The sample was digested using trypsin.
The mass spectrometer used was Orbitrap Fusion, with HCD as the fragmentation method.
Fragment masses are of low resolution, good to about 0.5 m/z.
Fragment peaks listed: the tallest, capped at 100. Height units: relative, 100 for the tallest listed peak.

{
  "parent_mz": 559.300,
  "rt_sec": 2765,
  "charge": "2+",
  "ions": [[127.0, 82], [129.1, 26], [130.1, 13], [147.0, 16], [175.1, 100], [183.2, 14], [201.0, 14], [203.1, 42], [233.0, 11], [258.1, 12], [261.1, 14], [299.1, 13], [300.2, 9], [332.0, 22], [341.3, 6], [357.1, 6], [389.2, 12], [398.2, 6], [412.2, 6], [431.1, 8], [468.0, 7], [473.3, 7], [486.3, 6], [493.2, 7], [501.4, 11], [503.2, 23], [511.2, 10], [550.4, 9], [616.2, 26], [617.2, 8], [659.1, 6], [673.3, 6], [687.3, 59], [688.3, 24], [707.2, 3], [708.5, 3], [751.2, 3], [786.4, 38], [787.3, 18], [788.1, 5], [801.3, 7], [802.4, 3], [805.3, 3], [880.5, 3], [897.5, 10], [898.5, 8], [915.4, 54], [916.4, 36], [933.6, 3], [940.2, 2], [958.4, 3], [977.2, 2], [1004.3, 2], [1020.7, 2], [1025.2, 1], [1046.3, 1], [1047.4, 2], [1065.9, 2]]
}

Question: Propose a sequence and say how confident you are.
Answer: AMEVALNLEK
Certainty: firm

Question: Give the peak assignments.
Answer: y1-H2O = 129.1; y1 = 147.0; a2 = 175.1; b2 = 203.1; y2-H2O = 258.1; b3 = 332.0; y3 = 389.2; b4 = 431.1; y4 = 503.2; precursor-H2O²⁺ = 550.4; y5 = 616.2; y5 iso1 = 617.2; y6 = 687.3; y6 iso1 = 688.3; y7 = 786.4; y7 iso1 = 787.3; y8-H2O = 897.5; y8 = 915.4; y8 iso1 = 916.4

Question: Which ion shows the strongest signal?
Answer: The peak at m/z 175.1 is the ion a2, which here means the first 2 residues (AM), charge 1+, minus CO.

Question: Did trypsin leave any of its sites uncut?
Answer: Zero missed sites.

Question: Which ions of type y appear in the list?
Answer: y1, y3, y4, y5, y6, y7 and y8.

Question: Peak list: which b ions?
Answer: b2, b3 and b4.